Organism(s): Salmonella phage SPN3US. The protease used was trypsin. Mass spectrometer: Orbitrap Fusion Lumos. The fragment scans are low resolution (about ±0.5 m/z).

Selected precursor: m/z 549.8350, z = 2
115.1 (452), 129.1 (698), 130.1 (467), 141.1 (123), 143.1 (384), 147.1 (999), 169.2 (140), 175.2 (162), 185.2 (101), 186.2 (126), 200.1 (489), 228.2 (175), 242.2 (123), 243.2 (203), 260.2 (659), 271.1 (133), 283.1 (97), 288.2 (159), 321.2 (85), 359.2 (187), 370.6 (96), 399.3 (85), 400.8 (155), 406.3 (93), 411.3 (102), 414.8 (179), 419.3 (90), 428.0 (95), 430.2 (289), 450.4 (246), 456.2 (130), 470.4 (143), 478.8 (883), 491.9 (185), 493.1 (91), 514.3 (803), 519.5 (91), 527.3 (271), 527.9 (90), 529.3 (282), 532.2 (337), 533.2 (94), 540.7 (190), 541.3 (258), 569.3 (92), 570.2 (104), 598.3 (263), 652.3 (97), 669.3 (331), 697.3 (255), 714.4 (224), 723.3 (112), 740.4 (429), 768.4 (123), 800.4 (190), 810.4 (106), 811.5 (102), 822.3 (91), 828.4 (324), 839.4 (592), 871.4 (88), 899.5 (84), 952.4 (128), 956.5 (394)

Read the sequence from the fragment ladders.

With m/z 549.8350 and charge 2+, the precursor has a neutral mass of 1097.655 Da.

Beginning at water plus a proton (19.018), read the y ions from the C-terminus:
y1 147.1: +128.1 = K/Q
y2 260.2: +113.1 = L/I
y3 359.2: +99.0 = V
y4 430.2: +71.0 = A
y5 529.3: +99.1 = V
y6 714.4: +185.1 = K(+57.02)
y7 828.4: +114.0 = N
y8 899.5: +71.1 = A
y9 956.5: +57.0 = G
Mass difference, last y ion to MH+: 142.2 = maybe A + A

Reading from the N-terminal end, the b series starts at a proton (1.007):
b2 143.1: +142.1 = maybe A + A
b3 200.1: +57.0 = G
b4 271.1: +71.0 = A
b6 570.2: +299.1 = a gap consistent with L/I + W
b7 669.3: +99.1 = V
b8 740.4: +71.1 = A
b9 839.4: +99.0 = V
From the final b ion to the whole peptide (MH+ minus water): 241.3 = a gap consistent with K/Q + L/I

These steps get as far as <gap 142.1>GANK[+57.0215]VAVL(K/Q), leaving the gaps open. Each L may be isoleucine.

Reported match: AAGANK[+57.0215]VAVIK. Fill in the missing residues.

AA weighs 142.074, for the gap of 142.1.
The peptide's calculated mass is 1097.656 Da.

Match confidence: fairly confident, 90%
Assigned peaks: 115.1 [a2], 129.1 [y1-H2O], 143.1 [b2], 147.1 [y1], 200.1 [b3], 242.2 [y2-H2O], 243.2 [a4 or y2-NH3], 260.2 [y2], 271.1 [b4], 359.2 [y3], 414.8 [y7++], 430.2 [y4], 450.4 [y8++], 478.8 [y9++], 514.3 [y10++], 529.3 [y5], 540.7 [precursor-H2O++], 570.2 [b6], 652.3 [b7-NH3], 669.3 [b7], 714.4 [y6], 723.3 [b8-NH3], 740.4 [b8], 828.4 [y7], 839.4 [b9], 899.5 [y8], 956.5 [y9]